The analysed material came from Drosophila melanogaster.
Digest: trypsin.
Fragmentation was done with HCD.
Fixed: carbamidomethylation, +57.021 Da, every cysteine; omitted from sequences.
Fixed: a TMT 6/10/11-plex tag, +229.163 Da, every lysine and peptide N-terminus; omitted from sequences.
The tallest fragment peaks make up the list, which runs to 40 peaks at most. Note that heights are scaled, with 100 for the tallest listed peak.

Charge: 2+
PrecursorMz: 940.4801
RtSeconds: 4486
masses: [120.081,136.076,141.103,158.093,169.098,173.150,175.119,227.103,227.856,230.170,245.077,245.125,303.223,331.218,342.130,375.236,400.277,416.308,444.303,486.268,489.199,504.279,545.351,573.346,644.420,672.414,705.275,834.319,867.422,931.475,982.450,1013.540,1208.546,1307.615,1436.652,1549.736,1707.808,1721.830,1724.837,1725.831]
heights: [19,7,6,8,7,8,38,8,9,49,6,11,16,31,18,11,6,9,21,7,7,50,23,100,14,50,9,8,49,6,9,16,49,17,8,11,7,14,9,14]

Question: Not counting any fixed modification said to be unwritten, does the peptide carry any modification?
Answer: No, none.

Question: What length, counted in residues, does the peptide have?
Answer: The peptide is 14 residues long.

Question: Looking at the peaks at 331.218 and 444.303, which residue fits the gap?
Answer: Observed 113.085, residue mass 113.084, matched to leucine or isoleucine (L/I).

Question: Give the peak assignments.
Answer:
* 120.081 = imm. F
* 158.093 = y1-NH3
* 175.119 = y1
* 227.103 = PE internal
* 230.170 = whole tag
* 245.077 = ED internal
* 245.125 = y2-NH3
* 303.223 = a1
* 331.218 = b1
* 342.130 = PED internal
* 375.236 = y3
* 416.308 = a2
* 444.303 = b2
* 486.268 = y4-H2O
* 489.199 = PEDF internal
* 504.279 = y4
* 545.351 = a3
* 573.346 = b3
* 644.420 = a4
* 672.414 = b4
* 705.275 = PEDFTD internal
* 867.422 = y7
* 931.475 = p-H2O^2+
* 982.450 = y8
* 1013.540 = b7
* 1208.546 = y10
* 1307.615 = y11
* 1436.652 = y12
* 1549.736 = y13

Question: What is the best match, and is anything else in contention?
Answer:
1. TLEVPEDFTDEISR, 99%

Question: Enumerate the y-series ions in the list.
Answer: y1, y3, y4, y7, y8, y10, y11, y12 and y13.

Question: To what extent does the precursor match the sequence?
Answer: We calculate m/z 940.4780, so the error is +2.3 ppm.

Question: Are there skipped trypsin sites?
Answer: Zero.